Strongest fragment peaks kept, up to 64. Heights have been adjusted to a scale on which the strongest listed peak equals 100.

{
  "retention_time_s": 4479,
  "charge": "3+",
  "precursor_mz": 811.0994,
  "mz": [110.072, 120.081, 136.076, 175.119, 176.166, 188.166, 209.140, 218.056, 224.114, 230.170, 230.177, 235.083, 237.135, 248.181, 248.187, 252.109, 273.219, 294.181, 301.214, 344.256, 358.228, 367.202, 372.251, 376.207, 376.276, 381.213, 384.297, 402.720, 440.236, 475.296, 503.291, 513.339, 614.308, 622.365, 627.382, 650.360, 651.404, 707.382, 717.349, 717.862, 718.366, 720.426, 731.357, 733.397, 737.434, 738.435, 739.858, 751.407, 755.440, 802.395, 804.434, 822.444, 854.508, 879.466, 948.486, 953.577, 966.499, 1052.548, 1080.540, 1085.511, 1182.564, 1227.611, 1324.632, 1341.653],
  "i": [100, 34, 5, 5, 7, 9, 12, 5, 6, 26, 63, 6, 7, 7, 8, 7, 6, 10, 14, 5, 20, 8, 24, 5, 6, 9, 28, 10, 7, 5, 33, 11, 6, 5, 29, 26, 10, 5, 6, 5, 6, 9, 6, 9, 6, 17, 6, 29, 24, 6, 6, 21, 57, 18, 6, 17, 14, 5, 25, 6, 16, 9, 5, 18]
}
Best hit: [+229.1629]-QPPVSPLTLSPGPEAHQGFSR
ID confidence: probable, 90%
Mods: a TMT 6/10/11-plex tag on the N-terminus
Chemical formula: C106[13C]4H172N29[15N]O32
Monoisotopic mass: 2430.2858 Da
Explained intensity: 29%
Cleavages seen: 8 of 20
Protein's organism: Homo sapiens
Observed mass: 2430.276 Da
Order taken from the database: P2-V4, P6-S10, G12-E14, H16-S20
Peak assignments: immonium H at 110.072, immonium F at 120.081, y1 at 175.119, tag ion at 230.170, int(PPV) at 294.181, b1 at 358.228, int(PPVS) at 381.213, b4 at 651.404, b5-H2O at 720.426, y6 at 731.357, b5 at 738.435, y7 at 802.395, y10 at 1085.511, y11 at 1182.564

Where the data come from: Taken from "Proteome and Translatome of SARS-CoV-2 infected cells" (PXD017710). Origin (species): Homo sapiens. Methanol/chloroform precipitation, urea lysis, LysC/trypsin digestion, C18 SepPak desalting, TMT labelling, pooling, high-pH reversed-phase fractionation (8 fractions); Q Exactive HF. Sample conditions: run type: fraction series; material: cells; fraction: 8. The protein sample was treated with trypsin for digestion. The mass spectrometer used was Q Exactive HF, with HCD as the fragmentation method.